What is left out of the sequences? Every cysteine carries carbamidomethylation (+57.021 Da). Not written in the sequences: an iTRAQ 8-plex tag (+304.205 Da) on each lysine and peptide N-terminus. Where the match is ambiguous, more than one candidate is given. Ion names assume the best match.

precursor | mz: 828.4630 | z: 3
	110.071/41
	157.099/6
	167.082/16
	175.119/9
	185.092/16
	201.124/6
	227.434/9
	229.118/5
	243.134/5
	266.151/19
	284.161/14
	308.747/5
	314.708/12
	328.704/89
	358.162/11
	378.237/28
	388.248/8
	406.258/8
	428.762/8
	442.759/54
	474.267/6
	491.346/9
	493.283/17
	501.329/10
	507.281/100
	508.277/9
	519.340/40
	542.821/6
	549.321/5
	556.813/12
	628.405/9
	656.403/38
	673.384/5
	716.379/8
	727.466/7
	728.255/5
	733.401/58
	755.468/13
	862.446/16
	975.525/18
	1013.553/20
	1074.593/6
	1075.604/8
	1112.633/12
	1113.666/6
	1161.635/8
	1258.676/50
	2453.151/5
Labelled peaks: 175.119 = y1+, 549.321 = y5+, 733.401 = y7+, 862.446 = y8+, 975.525 = y9+, 1074.593 = y10+, 1161.635 = y11+, 1258.676 = y12+, 406.258 = b1+, 519.340 = b2+, 656.403 = b3+, 328.704 = b3++, 755.468 = b4+, 378.237 = b4++, 442.759 = b5++, 1013.553 = b6+, 507.281 = b6++, 1112.633 = b7+, 556.813 = b7++, 716.379 = y7-NH3+, 501.329 = b2-H2O+, 491.346 = a2+, 628.405 = a3+, 157.099 = int(PS-CO), 167.082 = int(PS-H2O), 185.092 = int(PS), 201.124 = int(VE-CO), 229.118 = int(VE), 243.134 = int(IE), 266.151 = int(PSV-H2O), 284.161 = int(PSV), 358.162 = int(VEE), 110.071 = H immonium, 1075.604 = y10+ 13C
Ranked matches:
1. TLHVEEVIPSVIEPSFGLGR [99%]
Modifications: only the fixed ones
Theoretical neutral mass: 2482.3738 Da
Intensity explained: 88%
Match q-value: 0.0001
Protein: Glycine--tRNA ligase (GARS1, A0A452EXW8)
Organism: Capra hircus
Residues the ladder does not order: P14-S15, F16-G19

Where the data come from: Organism of origin: Capra hircus. Recorded for this sample: strain: Anhui white goat; material: ovary; itraq mix: prepubertal and pubertal ovaries. Proteins were cut into peptides with trypsin. The experiment used Q Exactive HF as its mass spectrometer.